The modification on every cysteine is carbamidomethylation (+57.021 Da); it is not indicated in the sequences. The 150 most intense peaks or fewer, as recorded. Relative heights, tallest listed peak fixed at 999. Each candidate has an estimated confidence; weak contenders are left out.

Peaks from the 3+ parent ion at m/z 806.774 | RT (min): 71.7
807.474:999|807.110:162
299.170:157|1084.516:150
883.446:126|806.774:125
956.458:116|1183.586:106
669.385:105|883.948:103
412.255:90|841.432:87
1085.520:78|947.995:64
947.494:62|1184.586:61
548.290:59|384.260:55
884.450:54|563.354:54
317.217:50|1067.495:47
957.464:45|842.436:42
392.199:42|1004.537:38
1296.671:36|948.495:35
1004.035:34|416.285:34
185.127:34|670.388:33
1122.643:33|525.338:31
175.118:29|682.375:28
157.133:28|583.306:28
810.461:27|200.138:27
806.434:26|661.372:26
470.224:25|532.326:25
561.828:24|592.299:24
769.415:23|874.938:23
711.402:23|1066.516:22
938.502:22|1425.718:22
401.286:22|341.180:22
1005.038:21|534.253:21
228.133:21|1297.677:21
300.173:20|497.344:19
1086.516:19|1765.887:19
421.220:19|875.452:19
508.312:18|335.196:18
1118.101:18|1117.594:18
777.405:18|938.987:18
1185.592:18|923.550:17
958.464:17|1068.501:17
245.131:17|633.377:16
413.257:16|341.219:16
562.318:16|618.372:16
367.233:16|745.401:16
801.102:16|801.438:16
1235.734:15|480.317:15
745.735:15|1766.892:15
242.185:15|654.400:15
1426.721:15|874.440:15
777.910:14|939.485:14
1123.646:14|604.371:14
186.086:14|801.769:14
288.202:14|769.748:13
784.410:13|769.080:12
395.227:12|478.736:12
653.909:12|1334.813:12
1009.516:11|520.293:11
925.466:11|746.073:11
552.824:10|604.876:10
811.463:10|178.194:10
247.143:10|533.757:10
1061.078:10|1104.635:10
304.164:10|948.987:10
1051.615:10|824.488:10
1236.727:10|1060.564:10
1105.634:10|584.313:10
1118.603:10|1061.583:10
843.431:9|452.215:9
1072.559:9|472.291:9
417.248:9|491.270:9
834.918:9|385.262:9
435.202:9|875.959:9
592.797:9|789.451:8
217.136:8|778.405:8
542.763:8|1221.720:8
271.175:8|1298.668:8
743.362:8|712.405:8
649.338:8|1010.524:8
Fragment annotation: 807.110 [parent(3+) 13C]; 299.170 [b3]; 1084.516 [y9]; 883.446 [y15(2+)]; 806.774 [parent(3+)]; 956.458 [y8]; 1183.586 [y10]; 669.385 [y5]; 883.948 [y15(2+) 13C]; 412.255 [b4]; 841.432 [y7]; 1085.520 [y9 13C]; 947.995 [y16(2+) 13C]; 947.494 [y16(2+)]; 1184.586 [y10 13C]; 384.260 [y3-NH3]; 884.450 [y15(2+) 13C2]; 1067.495 [y9-NH3]; 957.464 [y8 13C]; 842.436 [y7 13C]; 1004.537 [y17(2+) 13C]; 1296.671 [y11]; 948.495 [y16(2+) 13C2]; 1004.035 [y17(2+)]; 185.127 [b2]; 670.388 [y5 13C]; 1122.643 [b10]; 525.338 [b5]; 175.118 [y1]; 682.375 [internal PDKEIV]; 157.133 [a2]; 583.306 [internal PDKEI]; 200.138 [internal NL-CO]; 470.224 [y8-NH3(2+)]; 532.326 [y4]; 561.828 [b10(2+)]; 592.299 [y10(2+)]; 769.415 [y20(3+) 13C]; 874.938 [y15-NH3(2+)]; 1066.516 [y9-H2O]; 1425.718 [y12]; 401.286 [y3]; 341.180 [internal KPD]; 1005.038 [y17(2+) 13C2]; 534.253 [y9-NH3(2+)]; 228.133 [internal NL]; 1297.677 [y11 13C]; 300.173 [b3 13C]; 497.344 [a5]; 1086.516 [y9 13C2]; 1765.887 [y15]; 421.220 [y7(2+)]; 508.312 [b5-NH3]; 335.196 [y5(2+)]; 1118.101 [y19(2+) 13C]; 1117.594 [y19(2+)]; 777.405 [y13(2+)]; 938.987 [y16-NH3(2+)]; 1185.592 [y10 13C2]; 958.464 [y8 13C2]; 1068.501 [y9-NH3 13C]; 245.131 [internal MI]; 413.257 [b4 13C]; 341.219 [internal NLL]; 618.372 [b11(2+)]; 367.233 [b7-NH3(2+)]; 745.401 [y19(3+)]; 801.102 [parent-NH3(3+)]; 801.438 [parent-NH3(3+) 13C]; 1235.734 [b11]; 745.735 [y19(3+) 13C]; 1766.892 [y15 13C]; 242.185 [internal LK]; 1426.721 [y12 13C]; 874.440 [y15-H2O(2+)]; 777.910 [y13(2+) 13C]; 939.485 [y16-NH3(2+) 13C]; 1123.646 [b10 13C]; 186.086 [internal AN]; 801.769 [parent-NH3(3+) 13C2]; 288.202 [y2]; 769.748 [y20(3+) 13C2]; 784.410 [y6]; 769.080 [y20(3+)]; 395.227 [b4-NH3]; 478.736 [y8(2+)]; 1334.813 [b12]; 1009.516 [b18(2+)]; 746.073 [y19(3+) 13C2]; 552.824 [b10-H2O(2+)]; 533.757 [y9-H2O(2+)]; 1104.635 [b10-H2O]; 1236.727 [b11 13C]; 1105.634 [b10-H2O 13C]; 584.313 [internal PDKEI 13C]; 1118.603 [y19(2+) 13C2]; 834.918 [y14(2+)]; 385.262 [y3-NH3 13C]; 592.797 [y10(2+) 13C]; 789.451 [b14(2+)]; 217.136 [internal MI-CO]; 778.405 [y13(2+) 13C2]; 542.763 [y9(2+)]; 271.175 [a3]
Call: IANLLKPDKEIVQDGDHMIIR
Estimated confidence: 99%
Elemental formula: C106H180N30O32S
Theoretical neutral mass: 2417.3101 Da
Bonds covered: 20 of 20

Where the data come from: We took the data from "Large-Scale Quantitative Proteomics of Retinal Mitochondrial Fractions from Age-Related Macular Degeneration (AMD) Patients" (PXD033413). The material is from Homo sapiens. Experimental condition: material: retinal pigment epithelium, organelle-enriched fraction; clinical group: early AMD (Minnesota Grading System stage 2). Proteins were proteolysed with trypsin. The measurements were made on Orbitrap Fusion Lumos.